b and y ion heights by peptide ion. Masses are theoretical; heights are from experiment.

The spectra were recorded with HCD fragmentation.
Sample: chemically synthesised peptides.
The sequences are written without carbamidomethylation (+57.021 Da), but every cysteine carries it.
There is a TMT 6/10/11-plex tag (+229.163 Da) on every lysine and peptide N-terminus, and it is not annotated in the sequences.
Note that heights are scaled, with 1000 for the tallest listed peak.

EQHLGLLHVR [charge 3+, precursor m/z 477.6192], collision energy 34
- 175.119, 160 "y1"
- 206.127, 30 "y3++"
- 262.669, 30 "y4++"
- 274.187, 70 "y2"
- 312.669, 640 "b3++"
- 319.211, 10 "y5++"
- 347.722, 40 "y6++"
- 359.213, 140 "b1"
- 369.211, 110 "b4++"
- 397.722, 330 "b5++"
- 404.264, 50 "y7++"
- 411.246, 180 "y3"
- 454.264, 90 "b6++"
- 472.793, 30 "y8++"
- 487.271, 760 "b2"
- 510.806, 30 "b7++"
- 524.330, 230 "y4"
- 579.335, 20 "b8++"
- 624.330, 520 "b3"
- 637.414, 130 "y5"
- 694.436, 1000 "y6"
- 737.414, 10 "b4"
- 794.436, 20 "b5"
- 807.520, 250 "y7"
- 907.520, 10 "b6"
- 1020.604, 20 "b7"

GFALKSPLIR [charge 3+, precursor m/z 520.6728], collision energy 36
- 175.119, 849 "y1"
- 287.192, 81 "b1"
- 288.203, 40 "y2"
- 434.260, 91 "b2"
- 471.819, 40 "y6++"
- 488.323, 354 "b5++"
- 498.340, 101 "y4"
- 505.297, 182 "b3"
- 528.361, 61 "y7++"
- 531.839, 596 "b6++"
- 563.879, 91 "y8++"
- 580.366, 30 "b7++"
- 585.372, 111 "y5"
- 618.381, 71 "b4"
- 636.908, 1000 "b8++"
- 637.413, 727 "y9++"
- 693.450, 364 "b9++"
- 942.630, 20 "y6"
- 1055.714, 10 "y7"
- 1062.671, 10 "b6"

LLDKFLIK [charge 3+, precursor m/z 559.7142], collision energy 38
- 343.254, 250 "b1"
- 376.276, 850 "y1"
- 456.338, 100 "b2"
- 464.815, 130 "b4++"
- 489.360, 450 "y2"
- 538.349, 240 "b5++"
- 553.889, 1000 "y5++"
- 571.365, 570 "b3"
- 594.891, 390 "b6++"
- 602.444, 210 "y3"
- 611.402, 130 "y6++"
- 651.433, 250 "b7++"
- 667.944, 400 "y7++"
- 749.512, 130 "y4"

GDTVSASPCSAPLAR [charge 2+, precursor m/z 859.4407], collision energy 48
- 175.119, 700 "y1"
- 246.156, 90 "y2"
- 287.192, 180 "b1"
- 359.240, 20 "y3"
- 402.219, 1000 "b2"
- 456.293, 260 "y4"
- 503.266, 530 "b3"
- 527.330, 130 "y5"
- 602.335, 370 "b4"
- 614.362, 80 "y6"
- 689.367, 440 "b5"
- 760.404, 290 "b6"
- 774.393, 30 "y7"
- 847.436, 290 "b7"
- 871.445, 110 "y8"
- 1029.515, 30 "y10"
- 1116.547, 40 "y11"
- 1215.615, 30 "y12"
- 1316.663, 70 "y13"

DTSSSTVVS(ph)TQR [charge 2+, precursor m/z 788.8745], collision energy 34
- 175.119, 1000 "y1"
- 303.178, 70 "y2"
- 345.197, 560 "b1"
- 404.225, 160 "y3"
- 446.245, 170 "b2"
- 533.277, 100 "b3"
- 620.309, 110 "b4"
- 707.341, 100 "b5"
- 808.389, 270 "b6"
- 907.457, 310 "b7"
- 1006.525, 80 "b8"
- 1232.552, 40 "y11"

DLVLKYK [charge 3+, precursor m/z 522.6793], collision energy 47
- 345.197, 1000 "b1"
- 376.276, 370 "y1"
- 448.802, 30 "y3++"
- 458.281, 640 "b2"
- 505.344, 60 "y4++"
- 514.349, 60 "b5++"
- 539.339, 350 "y2"
- 554.878, 40 "y5++"
- 557.350, 510 "b3"
- 595.881, 10 "b6++"
- 611.420, 60 "y6++"
- 670.434, 210 "b4"
- 896.597, 30 "y3"
- 1009.681, 20 "y4"

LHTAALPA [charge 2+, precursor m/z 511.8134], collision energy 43
- 187.108, 1000 "y2"
- 300.192, 20 "y3"
- 326.703, 290 "b4++"
- 343.254, 210 "b1"
- 362.221, 130 "b5++"
- 480.313, 230 "b2"
- 581.361, 180 "b3"
- 652.398, 390 "b4"
- 723.435, 340 "b5"
- 836.519, 30 "b6"

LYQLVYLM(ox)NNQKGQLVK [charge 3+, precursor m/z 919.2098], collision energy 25
- 343.254, 500 "b1"
- 376.276, 1000 "y1"
- 565.887, 250 "y6++"
- 747.460, 250 "b4"
- 817.477, 250 "y10++"
- 846.529, 500 "b5"
- 874.019, 500 "y11++"
- 955.550, 750 "y12++"
- 992.061, 500 "b12++"
- 1005.085, 500 "y13++"
- 1061.627, 250 "y14++"
- 1125.656, 500 "y15++"
- 1141.143, 250 "b15++"
- 1190.677, 750 "b16++"
- 1207.188, 750 "y16++"

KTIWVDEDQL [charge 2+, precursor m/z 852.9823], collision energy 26
- 260.160, 40 "y2"
- 375.187, 20 "y3"
- 543.857, 240 "b5++"
- 587.428, 50 "b1"
- 601.371, 640 "b6++"
- 619.257, 20 "y5"
- 665.892, 210 "b7++"
- 688.476, 40 "b2"
- 718.325, 10 "y6"
- 723.406, 1000 "b8++"
- 787.435, 560 "b9++"
- 801.560, 100 "b3"
- 904.405, 30 "y7"
- 987.639, 70 "b4"
- 1086.708, 80 "b5"
- 1201.734, 60 "b6"
- 1330.777, 30 "b7"
- 1445.804, 60 "b8"

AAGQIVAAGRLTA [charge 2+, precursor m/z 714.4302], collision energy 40
- 191.103, 150 "y2"
- 301.207, 840 "b1"
- 372.244, 360 "b2"
- 429.266, 230 "b3"
- 517.309, 150 "y5"
- 557.324, 870 "b4"
- 562.841, 580 "b10++"
- 588.346, 230 "y6"
- 619.383, 140 "b11++"
- 659.383, 300 "y7"
- 669.906, 120 "b12++"
- 670.409, 1000 "b5"
- 758.452, 410 "y8"
- 769.477, 580 "b6"
- 840.514, 310 "b7"
- 871.536, 190 "y9"
- 911.551, 90 "b8"
- 968.573, 100 "b9"
- 1056.616, 360 "y11"
- 1127.653, 340 "y12"

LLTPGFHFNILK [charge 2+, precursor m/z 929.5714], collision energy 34
- 343.254, 530 "b1"
- 376.276, 380 "y1"
- 456.338, 610 "b2"
- 489.360, 280 "y2"
- 498.297, 50 "b7++"
- 500.811, 60 "y6++"
- 557.386, 1000 "b3"
- 571.832, 50 "b8++"
- 602.444, 110 "y3"
- 628.853, 150 "b9++"
- 651.382, 320 "y9++"
- 685.395, 100 "b10++"
- 701.906, 90 "y10++"
- 711.460, 80 "b5"
- 716.487, 240 "y4"
- 741.937, 50 "b11++"
- 758.448, 50 "y11++"
- 858.529, 170 "b6"
- 863.555, 260 "y5"
- 995.588, 130 "b7"
- 1000.614, 210 "y6"
- 1142.656, 60 "b8"
- 1147.682, 70 "y7"
- 1204.704, 60 "y8"
- 1256.699, 80 "b9"
- 1301.757, 770 "y9"
- 1369.783, 120 "b10"
- 1402.804, 190 "y10"
- 1482.867, 80 "b11"
- 1515.889, 130 "y11"